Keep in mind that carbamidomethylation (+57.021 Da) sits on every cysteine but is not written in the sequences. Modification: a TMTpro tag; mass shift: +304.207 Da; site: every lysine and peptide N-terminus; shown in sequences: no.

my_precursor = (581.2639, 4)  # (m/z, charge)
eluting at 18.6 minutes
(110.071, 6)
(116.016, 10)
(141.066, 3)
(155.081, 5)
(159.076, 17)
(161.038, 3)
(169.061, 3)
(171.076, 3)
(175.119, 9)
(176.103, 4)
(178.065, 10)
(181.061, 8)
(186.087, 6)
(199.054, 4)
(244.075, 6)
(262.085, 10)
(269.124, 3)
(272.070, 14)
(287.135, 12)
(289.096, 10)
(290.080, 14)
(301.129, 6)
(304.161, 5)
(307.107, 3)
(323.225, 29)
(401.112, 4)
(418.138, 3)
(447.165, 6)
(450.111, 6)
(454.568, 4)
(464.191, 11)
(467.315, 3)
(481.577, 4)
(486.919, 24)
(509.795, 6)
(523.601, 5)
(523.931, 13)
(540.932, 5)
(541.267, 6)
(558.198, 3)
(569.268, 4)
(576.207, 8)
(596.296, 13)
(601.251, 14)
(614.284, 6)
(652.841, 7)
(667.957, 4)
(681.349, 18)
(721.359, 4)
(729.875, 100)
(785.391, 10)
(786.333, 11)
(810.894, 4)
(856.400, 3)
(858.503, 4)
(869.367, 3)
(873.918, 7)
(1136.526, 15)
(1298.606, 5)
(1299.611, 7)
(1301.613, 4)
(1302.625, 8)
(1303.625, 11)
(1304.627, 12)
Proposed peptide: TGQCECQPGITGQHCER (good, 90%)
PTMs: only the fixed ones
Precursor mass error: -0.3 ppm
Cleavages seen: 5 of 16
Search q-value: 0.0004
Marked peaks: y10-18 at 1136.526; y4 at 601.251; y2-17 at 287.135; y6 at 786.333; y3 at 464.191; y1 at 175.119; y3-17 at 447.165; Imm-H at 110.071; y4^2 at 301.129; y2 at 304.161; y7-18 at 869.367

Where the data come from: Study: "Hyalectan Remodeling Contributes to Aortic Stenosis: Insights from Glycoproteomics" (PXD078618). The sample was sourced from Homo sapiens. Experimental condition: material: aortic valve leaflet; extract: guanidine HCl extract, glycopeptide enriched (HILIC-Z); multiplexed groups: control valve, noncalcified and calcified regions of diseased valve, pooled reference. Digestion was done with trypsin. The fragmentation method was HCD, and the measurements were made on Orbitrap Ascend.